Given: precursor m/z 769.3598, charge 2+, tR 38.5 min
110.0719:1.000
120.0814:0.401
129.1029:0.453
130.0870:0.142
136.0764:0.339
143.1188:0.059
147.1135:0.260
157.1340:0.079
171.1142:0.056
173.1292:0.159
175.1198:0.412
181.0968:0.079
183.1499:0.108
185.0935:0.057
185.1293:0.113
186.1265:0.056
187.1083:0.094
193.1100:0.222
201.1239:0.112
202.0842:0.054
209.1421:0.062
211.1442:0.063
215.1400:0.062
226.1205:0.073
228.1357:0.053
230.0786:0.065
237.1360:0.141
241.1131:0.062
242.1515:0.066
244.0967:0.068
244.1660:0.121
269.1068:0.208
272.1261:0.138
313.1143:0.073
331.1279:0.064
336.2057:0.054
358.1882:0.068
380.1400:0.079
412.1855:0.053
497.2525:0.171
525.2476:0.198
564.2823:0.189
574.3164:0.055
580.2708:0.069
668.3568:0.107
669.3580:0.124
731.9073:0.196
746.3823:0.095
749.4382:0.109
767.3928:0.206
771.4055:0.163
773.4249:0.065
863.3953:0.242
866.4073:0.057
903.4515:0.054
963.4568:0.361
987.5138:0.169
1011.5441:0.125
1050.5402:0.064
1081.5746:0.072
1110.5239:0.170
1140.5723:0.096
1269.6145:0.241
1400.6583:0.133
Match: HMEEFDYVVVNR, 0.99
Modifications: none; Formula: C68H100N18O21S; Precursor mass error: +1.3 ppm; Matched intensity: 33%; Bonds covered: 5 of 11; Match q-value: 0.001; Precursor neutral mass: 1536.705 Da
Fragment matches: [(110.0719, "imm(H)"), (120.0814, "imm(F)"), (136.0764, "imm(Y)"), (175.1198, "y1"), (241.1131, "a2"), (269.1068, "b2"), (380.1400, "b3-H2O"), (749.4382, "y6"), (1140.5723, "y9"), (1269.6145, "y10"), (1400.6583, "y11")]
Further peaks fit a co-eluting peptide: ENSVFPYESPAGSR (2+), giving b3 331.1279, y8 866.4073, y9 963.4568, y10 1110.5239

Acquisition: Protease: trypsin. Fragmentation was done with HCD.